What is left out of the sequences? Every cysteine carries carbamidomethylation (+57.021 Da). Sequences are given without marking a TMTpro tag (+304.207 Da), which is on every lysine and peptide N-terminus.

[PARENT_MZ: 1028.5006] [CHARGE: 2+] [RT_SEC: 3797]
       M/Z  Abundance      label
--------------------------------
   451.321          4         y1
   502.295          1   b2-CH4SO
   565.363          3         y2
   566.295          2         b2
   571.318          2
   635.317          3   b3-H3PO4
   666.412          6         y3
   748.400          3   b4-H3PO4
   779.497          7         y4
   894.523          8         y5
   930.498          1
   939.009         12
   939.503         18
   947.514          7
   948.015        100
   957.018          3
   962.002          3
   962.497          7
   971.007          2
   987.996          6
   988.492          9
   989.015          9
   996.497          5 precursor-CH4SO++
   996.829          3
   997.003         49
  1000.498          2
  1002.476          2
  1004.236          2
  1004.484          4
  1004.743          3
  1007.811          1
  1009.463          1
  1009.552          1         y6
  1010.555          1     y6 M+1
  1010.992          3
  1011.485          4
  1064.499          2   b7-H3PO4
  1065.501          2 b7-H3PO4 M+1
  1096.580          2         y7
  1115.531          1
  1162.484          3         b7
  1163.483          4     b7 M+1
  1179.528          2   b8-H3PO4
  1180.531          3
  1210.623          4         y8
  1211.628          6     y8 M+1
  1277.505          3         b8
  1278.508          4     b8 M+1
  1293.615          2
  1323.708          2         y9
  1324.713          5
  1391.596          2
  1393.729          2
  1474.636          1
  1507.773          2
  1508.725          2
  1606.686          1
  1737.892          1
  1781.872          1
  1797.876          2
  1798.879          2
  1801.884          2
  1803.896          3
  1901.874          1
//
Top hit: M[+15.9949]NS[+79.9663]INSDDITNK
Confidence: 99%
Modified residues: oxidation on M1 and phosphorylation on S3; Monoisotopic mass: 2054.9841 Da; Precursor mass error: +1.2 ppm; Explained intensity: 22%; Backbone bonds with an ion: 10 of 11; Protein match: Uncharacterized protein (PF3D7_1221300, Q8I5K0); Position in protein: 256-267; Organism: Plasmodium falciparum; Observed mass: 2054.987 Da

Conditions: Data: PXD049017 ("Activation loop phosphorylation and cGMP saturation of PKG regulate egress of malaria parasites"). The material is from Plasmodium falciparum 3D7. Sample details: strain: 3D7; material: schizonts; treatment: compound 2 for 2 h then washout for 15 min; extract: phosphopeptides (SMOAC TiO2 and Fe-NTA), high pH reversed-phase fraction; tmt mix: PKG-GFP control, pkg T695A and pkg T695E lines (rapamycin treated), 3 biological x 2 technical replicates; fraction: 4. Enzyme used for proteolysis: trypsin. The measurements used Orbitrap Eclipse as the mass spectrometer and CID for fragmentation.